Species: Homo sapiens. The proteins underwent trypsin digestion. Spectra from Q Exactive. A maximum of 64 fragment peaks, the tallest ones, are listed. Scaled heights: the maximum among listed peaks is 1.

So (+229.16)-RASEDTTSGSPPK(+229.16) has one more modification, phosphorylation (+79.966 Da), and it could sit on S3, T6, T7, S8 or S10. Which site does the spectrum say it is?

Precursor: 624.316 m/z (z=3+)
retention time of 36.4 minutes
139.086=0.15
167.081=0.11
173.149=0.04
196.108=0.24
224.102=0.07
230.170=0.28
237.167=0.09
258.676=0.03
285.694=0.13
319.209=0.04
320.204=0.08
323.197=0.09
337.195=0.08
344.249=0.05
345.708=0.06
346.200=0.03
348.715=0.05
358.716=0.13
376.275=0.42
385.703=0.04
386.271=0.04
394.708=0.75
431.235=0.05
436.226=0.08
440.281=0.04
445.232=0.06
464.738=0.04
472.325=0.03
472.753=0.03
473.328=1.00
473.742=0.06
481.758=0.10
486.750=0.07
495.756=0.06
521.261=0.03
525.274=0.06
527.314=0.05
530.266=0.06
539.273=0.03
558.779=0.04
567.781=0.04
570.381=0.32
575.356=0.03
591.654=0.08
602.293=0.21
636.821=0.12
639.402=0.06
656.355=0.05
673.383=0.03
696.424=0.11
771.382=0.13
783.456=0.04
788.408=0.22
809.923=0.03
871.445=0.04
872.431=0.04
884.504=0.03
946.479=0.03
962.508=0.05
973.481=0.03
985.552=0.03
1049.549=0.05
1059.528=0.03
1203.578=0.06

A modification at S10 accounts for b8++ at 539.273 and b9++ at 567.781, whereas one at S8 does not. For b7++ at 495.756, b8++ at 539.273 and b9++ at 567.781, S10 gives a match and placement on T7 gives none. b6++ at 445.232, b7++ at 495.756 and b9++ at 567.781: consistent with S10, not with T6. The site turns out to be S10: (+229.16)-RASEDTTSGS(+79.97)PPK(+229.16).

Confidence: 99%
Peak labels:
| m/z | ion |
|---|---|
| 376.275 | y1 |
| 473.328 | y2 |
| 237.167 | y2++ |
| 570.381 | y3 |
| 285.694 | y3++ |
| 386.271 | b1 |
| 673.383 | b4 |
| 337.195 | b4++ |
| 788.408 | b5 |
| 394.708 | b5++ |
| 445.232 | b6++ |
| 495.756 | b7++ |
| 539.273 | b8++ |
| 567.781 | b9++ |
| 639.402 | y4-H3PO4 |
| 320.204 | y4-H3PO4++ |
| 696.424 | y5-H3PO4 |
| 348.715 | y5-H3PO4++ |
| 783.456 | y6-H3PO4 |
| 884.504 | y7-H3PO4 |
| 985.552 | y8-H3PO4 |
| 440.281 | b2-NH3 |
| 527.314 | b3-NH3 |
| 656.355 | b4-NH3 |
| 771.382 | b5-NH3 |
| 385.703 | b5-H2O++ |
| 871.445 | b6-H2O |
| 872.431 | b6-NH3 |
| 436.226 | b6-H2O++ |
| 973.481 | b7-NH3 |
| 486.750 | b7-H2O++ |
| 1059.528 | b8-H2O |
| 530.266 | b8-H2O++ |
| 558.779 | b9-H2O++ |
| 1203.578 | b10-H3PO4 |
| 602.293 | b10-H3PO4++ |
| 591.654 | parent-H3PO4+++ |
| 230.170 | whole tag |